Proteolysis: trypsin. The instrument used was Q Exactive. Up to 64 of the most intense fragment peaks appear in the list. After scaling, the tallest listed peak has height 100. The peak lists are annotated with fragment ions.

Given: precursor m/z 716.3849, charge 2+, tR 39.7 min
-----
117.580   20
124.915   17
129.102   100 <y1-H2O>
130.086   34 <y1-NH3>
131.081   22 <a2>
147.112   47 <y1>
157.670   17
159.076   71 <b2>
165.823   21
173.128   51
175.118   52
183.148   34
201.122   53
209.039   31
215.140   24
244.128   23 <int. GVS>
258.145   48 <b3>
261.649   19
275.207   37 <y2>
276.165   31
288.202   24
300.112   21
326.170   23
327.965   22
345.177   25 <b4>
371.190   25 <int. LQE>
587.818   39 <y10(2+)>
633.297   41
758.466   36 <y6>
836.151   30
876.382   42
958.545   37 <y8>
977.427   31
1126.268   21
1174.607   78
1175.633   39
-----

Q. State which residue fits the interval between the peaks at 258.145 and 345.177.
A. The gap is 87.032, which matches serine (S), residue mass 87.032.

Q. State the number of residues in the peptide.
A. 13 residues long.

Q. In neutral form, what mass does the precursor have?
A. 1430.755 Da; that is (m/z − 1.00728) times 2.

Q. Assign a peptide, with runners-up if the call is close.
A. TGVSEEALQEIKK [secure]

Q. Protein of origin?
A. RNA polymerase sigma factor SigA (rpoD, A0A0K2G9K6), residues 313 to 325.